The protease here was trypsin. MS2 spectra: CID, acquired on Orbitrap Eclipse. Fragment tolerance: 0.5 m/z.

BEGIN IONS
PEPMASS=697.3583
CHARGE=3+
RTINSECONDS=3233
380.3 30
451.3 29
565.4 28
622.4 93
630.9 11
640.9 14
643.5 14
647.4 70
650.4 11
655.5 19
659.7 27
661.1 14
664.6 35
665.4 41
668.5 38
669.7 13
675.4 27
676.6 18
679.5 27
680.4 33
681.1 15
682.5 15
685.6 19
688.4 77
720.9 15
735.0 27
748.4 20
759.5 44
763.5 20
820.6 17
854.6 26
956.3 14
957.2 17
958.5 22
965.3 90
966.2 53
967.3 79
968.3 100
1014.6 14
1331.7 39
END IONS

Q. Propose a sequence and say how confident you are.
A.
- [TMTpro]-YSIWC[Carbamidomethyl]STEHGNK[TMTpro] (near certain)

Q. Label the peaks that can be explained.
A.
- 451.3: y1
- 565.4: y2
- 622.4: y3
- 759.5: y4
- 380.3: y4²⁺
- 668.5: b3
- 854.6: b4
- 1014.6: b5
- 1331.7: b8
- 735.0: b9²⁺
- 763.5: b10²⁺
- 820.6: b11²⁺
- 650.4: b3-H2O
- 669.7: b3 iso1

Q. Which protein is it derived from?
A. YTH domain-containing family protein 1 (YTHDF1, Q9BYJ9), residues 408 to 419; the same sequence is also encoded elsewhere (other genes: 1).

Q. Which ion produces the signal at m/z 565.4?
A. The signal at m/z 565.4 corresponds to y2, namely the last 2 residues (NK), charge 1+.

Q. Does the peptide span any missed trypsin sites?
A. None were missed.